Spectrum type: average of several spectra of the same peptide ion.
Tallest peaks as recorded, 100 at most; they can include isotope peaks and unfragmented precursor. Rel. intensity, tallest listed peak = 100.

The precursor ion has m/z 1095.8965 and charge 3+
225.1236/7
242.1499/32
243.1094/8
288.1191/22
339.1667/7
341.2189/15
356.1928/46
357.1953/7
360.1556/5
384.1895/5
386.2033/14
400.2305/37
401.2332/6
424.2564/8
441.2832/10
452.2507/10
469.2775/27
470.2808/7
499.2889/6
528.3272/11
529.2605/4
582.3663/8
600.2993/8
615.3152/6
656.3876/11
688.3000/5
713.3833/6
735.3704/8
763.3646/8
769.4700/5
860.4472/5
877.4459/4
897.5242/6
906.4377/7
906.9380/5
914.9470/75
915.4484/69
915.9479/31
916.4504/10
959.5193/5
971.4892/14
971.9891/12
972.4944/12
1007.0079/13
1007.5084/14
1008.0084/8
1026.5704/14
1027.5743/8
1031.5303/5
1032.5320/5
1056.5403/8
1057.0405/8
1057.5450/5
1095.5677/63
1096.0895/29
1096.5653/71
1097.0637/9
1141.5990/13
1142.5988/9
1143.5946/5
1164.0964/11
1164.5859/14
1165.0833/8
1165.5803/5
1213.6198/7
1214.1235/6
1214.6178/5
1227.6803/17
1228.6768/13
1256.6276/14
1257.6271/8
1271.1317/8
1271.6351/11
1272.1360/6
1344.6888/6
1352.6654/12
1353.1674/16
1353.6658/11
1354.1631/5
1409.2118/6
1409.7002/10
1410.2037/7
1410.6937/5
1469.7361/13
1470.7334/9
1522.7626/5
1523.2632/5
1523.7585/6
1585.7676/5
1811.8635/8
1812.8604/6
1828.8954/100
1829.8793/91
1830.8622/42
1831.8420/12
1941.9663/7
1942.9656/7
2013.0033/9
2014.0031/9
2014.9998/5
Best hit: IQNLLYDVSQVAIPFDNVDDEQIQKPQR
Certainty: 99%
Other possibilities: n/a
Mods: none
Theoretical neutral mass: 3284.6677 Da
Matched intensity: 79%
Order taken from the database: I1-Q2, S9-Q10, P14-D16, N17-V18, P26-R28
Peak annotations: 225.1236 = b2-NH3 | 242.1499 = b2 | 243.1094 = int. QN | 339.1667 = b3-NH3 | 341.2189 = int. NLL | 356.1928 = b3 | 357.1953 = b3 13C | 360.1556 = int. PFD | 386.2033 = int. SQVA | 400.2305 = y3 | 401.2332 = y3 13C | 441.2832 = a4 | 452.2507 = b4-NH3 | 469.2775 = b4 | 470.2808 = b4 13C | 528.3272 = y4 | 582.3663 = b5 | 656.3876 = y5 | 688.3000 = int. PFDNVD | 735.3704 = y12^2+ | 769.4700 = y6 | 860.4472 = b7 | 897.5242 = y7 | 906.4377 = y15-NH3^2+ | 906.9380 = y15-NH3^2+ 13C | 914.9470 = y15^2+ | 915.4484 = y15^2+ 13C | 915.9479 = y15^2+ 13C2 | 916.4504 = y15^2+ 13C3 | 959.5193 = b8 | 971.4892 = y16^2+ | 971.9891 = y16^2+ 13C | 972.4944 = y16^2+ 13C2 | 1007.0079 = y17^2+ | 1007.5084 = y17^2+ 13C | 1008.0084 = y17^2+ 13C2 | 1026.5704 = y8 | 1027.5743 = y8 13C | 1056.5403 = y18^2+ | 1057.0405 = y18^2+ 13C | 1057.5450 = y18^2+ 13C2 | 1141.5990 = y9 | 1142.5988 = y9 13C | 1143.5946 = y9 13C2 | 1164.0964 = y20^2+ | 1164.5859 = y20^2+ 13C | 1165.0833 = y20^2+ 13C2 | 1165.5803 = y20^2+ 13C3 | 1213.6198 = y21^2+ | 1214.1235 = y21^2+ 13C | 1214.6178 = y21^2+ 13C2 | 1256.6276 = y10 | 1257.6271 = y10 13C | 1271.1317 = y22^2+ | 1271.6351 = y22^2+ 13C | 1272.1360 = y22^2+ 13C2 | 1352.6654 = y23^2+ | 1353.1674 = y23^2+ 13C | 1353.6658 = y23^2+ 13C2 | 1354.1631 = y23^2+ 13C3 | 1409.2118 = y24^2+ | 1409.7002 = y24^2+ 13C | 1410.2037 = y24^2+ 13C2 | 1410.6937 = y24^2+ 13C3 | 1469.7361 = y12 | 1470.7334 = y12 13C | 1522.7626 = y26^2+ | 1523.2632 = y26^2+ 13C | 1523.7585 = y26^2+ 13C2 | 1811.8635 = y15-NH3 | 1812.8604 = y15-NH3 13C | 1828.8954 = y15 | 1829.8793 = y15 13C | 1830.8622 = y15 13C2 | 1831.8420 = y15 13C3 | 1941.9663 = y16 | 1942.9656 = y16 13C | 2013.0033 = y17 | 2014.0031 = y17 13C | 2014.9998 = y17 13C2

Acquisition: The sample was sourced from Escherichia coli. Fragmentation method: HCD.